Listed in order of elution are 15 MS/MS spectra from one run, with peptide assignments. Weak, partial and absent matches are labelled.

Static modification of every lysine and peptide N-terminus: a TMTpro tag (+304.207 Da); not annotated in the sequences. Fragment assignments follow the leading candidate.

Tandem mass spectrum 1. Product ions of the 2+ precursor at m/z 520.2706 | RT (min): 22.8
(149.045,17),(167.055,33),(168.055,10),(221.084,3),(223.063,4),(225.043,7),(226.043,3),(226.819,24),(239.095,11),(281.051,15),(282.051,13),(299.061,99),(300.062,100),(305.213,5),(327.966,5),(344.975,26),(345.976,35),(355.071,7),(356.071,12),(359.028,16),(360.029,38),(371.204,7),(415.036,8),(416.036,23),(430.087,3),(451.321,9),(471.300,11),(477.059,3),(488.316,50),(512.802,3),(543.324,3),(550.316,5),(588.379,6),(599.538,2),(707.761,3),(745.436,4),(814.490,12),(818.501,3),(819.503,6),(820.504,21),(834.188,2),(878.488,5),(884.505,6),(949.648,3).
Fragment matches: nothing assigned
Hits: no confident match

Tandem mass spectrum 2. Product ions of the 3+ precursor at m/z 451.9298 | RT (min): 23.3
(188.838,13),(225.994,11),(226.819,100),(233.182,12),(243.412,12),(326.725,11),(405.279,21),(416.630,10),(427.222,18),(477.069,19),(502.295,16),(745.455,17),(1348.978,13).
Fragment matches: nothing assigned
Hits: no peptide assigned

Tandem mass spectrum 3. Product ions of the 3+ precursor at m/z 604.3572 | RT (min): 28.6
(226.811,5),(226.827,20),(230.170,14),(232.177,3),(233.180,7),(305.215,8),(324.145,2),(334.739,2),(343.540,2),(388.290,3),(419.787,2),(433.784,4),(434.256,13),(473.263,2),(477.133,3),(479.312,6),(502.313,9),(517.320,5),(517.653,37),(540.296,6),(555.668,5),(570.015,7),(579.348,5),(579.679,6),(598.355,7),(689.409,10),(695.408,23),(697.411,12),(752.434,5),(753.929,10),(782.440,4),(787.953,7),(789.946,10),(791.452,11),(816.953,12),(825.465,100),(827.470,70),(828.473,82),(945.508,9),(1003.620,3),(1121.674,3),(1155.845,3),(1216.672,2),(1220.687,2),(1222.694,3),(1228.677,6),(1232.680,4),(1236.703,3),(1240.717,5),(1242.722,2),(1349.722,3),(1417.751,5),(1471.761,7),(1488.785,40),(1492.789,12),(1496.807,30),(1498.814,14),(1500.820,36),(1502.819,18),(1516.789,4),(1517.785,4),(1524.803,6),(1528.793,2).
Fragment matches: nothing assigned
Hits: no confident match

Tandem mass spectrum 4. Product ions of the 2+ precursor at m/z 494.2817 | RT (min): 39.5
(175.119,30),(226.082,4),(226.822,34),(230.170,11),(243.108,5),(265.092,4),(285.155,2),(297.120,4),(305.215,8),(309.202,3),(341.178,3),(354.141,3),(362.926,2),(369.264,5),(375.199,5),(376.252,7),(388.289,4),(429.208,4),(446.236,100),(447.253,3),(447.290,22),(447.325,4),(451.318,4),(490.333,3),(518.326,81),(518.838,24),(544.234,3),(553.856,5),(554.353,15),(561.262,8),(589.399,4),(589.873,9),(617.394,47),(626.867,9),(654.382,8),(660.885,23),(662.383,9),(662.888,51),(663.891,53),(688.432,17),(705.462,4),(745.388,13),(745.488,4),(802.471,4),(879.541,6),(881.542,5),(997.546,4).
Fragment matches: nothing assigned
Hits: no confident match

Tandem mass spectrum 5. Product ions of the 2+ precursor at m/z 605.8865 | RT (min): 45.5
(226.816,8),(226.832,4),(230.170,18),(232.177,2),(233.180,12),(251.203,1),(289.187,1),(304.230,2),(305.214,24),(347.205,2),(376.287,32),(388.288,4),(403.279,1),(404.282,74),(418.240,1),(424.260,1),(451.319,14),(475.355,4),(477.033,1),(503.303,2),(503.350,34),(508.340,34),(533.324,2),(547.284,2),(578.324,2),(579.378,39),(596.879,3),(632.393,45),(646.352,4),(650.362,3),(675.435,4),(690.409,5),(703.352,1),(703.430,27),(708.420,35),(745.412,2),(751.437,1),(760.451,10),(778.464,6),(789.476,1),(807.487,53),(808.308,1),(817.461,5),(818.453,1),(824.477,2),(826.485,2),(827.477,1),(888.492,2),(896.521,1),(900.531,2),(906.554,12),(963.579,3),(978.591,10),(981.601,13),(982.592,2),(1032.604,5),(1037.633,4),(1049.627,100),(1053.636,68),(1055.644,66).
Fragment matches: nothing assigned
Hits: none found

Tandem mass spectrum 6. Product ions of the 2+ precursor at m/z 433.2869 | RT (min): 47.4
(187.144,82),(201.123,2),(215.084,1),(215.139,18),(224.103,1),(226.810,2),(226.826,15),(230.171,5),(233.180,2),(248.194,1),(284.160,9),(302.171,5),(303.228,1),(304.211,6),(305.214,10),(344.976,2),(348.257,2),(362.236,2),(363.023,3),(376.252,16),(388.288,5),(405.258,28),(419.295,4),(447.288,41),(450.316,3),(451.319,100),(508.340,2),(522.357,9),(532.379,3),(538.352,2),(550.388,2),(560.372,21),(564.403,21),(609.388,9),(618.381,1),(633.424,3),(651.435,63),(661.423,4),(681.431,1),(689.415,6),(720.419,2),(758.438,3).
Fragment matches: nothing assigned
Hits: unknown

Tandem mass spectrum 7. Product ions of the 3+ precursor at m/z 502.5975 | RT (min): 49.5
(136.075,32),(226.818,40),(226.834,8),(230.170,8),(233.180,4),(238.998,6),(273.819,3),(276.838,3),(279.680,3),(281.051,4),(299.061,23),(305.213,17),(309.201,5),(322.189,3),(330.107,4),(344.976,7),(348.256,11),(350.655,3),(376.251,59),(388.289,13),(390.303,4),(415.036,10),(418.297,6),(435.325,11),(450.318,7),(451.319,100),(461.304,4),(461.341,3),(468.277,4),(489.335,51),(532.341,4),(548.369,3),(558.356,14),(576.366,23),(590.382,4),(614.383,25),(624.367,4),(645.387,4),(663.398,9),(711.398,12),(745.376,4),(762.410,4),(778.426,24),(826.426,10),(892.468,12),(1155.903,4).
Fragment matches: nothing assigned
Hits: none found

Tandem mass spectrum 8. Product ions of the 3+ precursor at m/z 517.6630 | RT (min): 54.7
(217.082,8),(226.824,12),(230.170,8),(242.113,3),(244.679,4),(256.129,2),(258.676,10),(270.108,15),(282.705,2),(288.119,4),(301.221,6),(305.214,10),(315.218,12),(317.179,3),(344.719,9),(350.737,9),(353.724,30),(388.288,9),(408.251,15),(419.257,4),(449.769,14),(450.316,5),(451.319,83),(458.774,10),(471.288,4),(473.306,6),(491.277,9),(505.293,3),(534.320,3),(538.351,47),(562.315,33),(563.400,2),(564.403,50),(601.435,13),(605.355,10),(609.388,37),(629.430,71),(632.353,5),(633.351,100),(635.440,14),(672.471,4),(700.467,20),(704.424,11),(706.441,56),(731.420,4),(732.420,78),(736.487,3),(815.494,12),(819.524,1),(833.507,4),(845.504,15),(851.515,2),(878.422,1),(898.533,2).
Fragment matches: 282.705 y2++ | 305.214 tag ion | 419.257 b1 | 451.319 y1 | 564.403 y2 | 635.440 y3 | 704.424 a4 | 732.420 b4 | 845.504 b5 | 898.533 b6-H2O
Hits:
1) NEAILAALK 85%
Another precursor seems to contribute: GEAAVLPASK [z=3] - 491.277 b2 | 538.351 y2 | 562.315 b3 | 609.388 y3 | 633.351 b4 | 706.441 y4 | 819.524 y5

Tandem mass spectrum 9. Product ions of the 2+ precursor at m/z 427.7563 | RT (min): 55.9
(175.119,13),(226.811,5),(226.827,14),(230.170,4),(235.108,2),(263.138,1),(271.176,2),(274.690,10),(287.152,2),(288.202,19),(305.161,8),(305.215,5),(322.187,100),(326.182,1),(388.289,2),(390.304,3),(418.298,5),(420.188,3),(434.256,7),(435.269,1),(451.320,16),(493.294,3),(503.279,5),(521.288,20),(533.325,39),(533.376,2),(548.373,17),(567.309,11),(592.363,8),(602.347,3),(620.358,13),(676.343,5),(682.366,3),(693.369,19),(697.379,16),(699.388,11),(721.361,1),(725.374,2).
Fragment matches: nothing assigned
Hits: none found

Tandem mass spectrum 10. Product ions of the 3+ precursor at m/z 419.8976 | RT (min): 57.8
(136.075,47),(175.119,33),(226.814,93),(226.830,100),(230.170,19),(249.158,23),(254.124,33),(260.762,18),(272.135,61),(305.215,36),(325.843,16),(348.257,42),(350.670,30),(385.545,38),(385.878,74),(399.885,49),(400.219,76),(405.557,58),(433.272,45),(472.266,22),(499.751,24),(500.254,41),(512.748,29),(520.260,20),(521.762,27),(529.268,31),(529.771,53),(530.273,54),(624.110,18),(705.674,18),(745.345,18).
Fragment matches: nothing assigned
Hits: unassigned

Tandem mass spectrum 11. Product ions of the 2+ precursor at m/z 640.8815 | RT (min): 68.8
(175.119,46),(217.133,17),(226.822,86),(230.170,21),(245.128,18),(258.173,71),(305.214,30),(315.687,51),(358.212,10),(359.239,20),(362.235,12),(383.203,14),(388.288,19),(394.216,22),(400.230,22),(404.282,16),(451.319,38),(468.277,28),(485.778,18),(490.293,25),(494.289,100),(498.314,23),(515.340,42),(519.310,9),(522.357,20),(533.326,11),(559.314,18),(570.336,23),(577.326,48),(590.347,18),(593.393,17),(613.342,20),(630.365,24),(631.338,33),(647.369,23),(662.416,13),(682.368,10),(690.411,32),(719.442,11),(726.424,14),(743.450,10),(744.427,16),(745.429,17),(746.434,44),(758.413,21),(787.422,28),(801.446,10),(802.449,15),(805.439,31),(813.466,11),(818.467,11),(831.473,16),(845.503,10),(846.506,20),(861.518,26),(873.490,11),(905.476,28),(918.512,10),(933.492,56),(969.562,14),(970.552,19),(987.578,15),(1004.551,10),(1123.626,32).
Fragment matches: nothing assigned
Hits: no confident match
Seems to contain ions of: VEGQSIVFSTAVPAGR [z=3] - 175.119 y1 | 400.230 y4 | 533.326 b2 | 570.336 y6 | 590.347 b3 | 758.413 y8 | 805.439 b5 | 1004.551 y10

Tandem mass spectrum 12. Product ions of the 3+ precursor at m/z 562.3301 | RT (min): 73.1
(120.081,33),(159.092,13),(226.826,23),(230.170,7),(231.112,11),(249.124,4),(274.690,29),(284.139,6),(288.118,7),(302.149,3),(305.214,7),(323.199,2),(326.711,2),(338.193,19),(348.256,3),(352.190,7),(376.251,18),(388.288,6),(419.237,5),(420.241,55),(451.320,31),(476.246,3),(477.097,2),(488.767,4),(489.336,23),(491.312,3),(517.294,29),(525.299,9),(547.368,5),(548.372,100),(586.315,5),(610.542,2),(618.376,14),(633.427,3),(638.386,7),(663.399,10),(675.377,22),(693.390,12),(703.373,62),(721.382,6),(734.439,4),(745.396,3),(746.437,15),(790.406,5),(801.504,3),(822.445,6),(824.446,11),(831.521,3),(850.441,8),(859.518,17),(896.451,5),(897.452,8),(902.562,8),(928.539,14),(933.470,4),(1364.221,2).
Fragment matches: nothing assigned
Hits: none found

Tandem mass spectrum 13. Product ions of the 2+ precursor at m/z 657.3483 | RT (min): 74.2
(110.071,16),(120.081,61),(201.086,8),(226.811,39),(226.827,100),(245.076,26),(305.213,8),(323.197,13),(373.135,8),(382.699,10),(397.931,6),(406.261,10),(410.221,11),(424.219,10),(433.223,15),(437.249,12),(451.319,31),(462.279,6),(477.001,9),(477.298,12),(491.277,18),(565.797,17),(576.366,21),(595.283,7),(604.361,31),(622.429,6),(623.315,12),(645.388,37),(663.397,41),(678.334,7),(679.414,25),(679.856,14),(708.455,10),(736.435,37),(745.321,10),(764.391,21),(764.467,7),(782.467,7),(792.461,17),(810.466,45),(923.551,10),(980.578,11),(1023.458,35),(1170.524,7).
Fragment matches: nothing assigned
Hits: unassigned

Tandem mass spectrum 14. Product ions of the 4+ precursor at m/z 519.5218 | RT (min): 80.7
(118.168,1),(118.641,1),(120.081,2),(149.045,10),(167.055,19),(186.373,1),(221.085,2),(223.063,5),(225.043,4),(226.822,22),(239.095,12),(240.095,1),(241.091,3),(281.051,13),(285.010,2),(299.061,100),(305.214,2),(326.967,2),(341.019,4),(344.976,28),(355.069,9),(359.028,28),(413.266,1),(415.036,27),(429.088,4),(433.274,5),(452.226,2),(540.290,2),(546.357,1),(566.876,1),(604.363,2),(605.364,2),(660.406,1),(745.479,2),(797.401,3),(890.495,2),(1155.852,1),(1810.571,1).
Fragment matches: nothing assigned
Hits: unknown

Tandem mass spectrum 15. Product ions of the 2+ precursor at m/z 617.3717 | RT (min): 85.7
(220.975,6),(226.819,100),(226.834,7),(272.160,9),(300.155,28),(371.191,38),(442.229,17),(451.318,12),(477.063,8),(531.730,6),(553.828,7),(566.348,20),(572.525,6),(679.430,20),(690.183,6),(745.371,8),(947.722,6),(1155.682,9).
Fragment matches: nothing assigned
Hits: unassigned

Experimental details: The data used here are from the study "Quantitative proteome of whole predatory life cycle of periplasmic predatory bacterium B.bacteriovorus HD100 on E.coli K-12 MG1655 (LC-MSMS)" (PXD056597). The sample material stems from Bdellovibrio bacteriovorus HD100. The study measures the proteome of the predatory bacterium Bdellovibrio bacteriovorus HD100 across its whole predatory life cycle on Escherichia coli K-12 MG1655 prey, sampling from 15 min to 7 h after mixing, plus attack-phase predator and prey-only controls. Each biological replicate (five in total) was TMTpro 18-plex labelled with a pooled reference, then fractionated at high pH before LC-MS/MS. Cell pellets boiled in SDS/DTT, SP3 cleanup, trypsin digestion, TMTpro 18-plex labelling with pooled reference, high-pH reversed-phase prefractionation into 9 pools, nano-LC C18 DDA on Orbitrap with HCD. Recorded for this sample: strain: HD100 and K-12 MG1655; material: cell pellet; genotype: wild type; medium: Ca/HEPES buffer. The proteins had been digested by trypsin. Recorded on Orbitrap Fusion Lumos.